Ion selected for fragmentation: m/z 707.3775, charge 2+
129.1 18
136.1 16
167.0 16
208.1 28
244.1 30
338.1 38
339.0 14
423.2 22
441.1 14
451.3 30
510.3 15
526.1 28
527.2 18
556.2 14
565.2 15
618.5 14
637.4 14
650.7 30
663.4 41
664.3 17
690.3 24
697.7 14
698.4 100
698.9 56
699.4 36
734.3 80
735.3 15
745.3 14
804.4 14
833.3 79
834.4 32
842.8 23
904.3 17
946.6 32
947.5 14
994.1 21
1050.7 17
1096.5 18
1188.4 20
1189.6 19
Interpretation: QPELLVAHSYTR
Assignment confidence: 0.99
Modifications: none
Formula: C63H100N18O19
Theoretical neutral mass: 1412.7412 Da
Error: -0.5 ppm
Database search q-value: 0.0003
Matched peaks: 526.1: y4, 663.4: y5, 734.3: y6, 833.3: y7, 946.6: y8, 1188.4: y10, 208.1: b2-H2O, 338.1: b3-NH3, 451.3: b4-NH3, 698.4: precursor-H2O²⁺, 136.1: imm. Y, 664.3: y5 M+1, 735.3: y6 M+1, 834.4: y7 M+1, 947.5: y8 M+1, 1189.6: y10 M+1

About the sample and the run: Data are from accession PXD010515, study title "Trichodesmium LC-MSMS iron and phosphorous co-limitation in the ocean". Sample species: Trichodesmium erythraeum IMS101. Experimental condition: strain: IMS101. The protease used was trypsin. The spectra were recorded on Orbitrap Fusion. Fragment masses are of low resolution, good to about 0.5 m/z.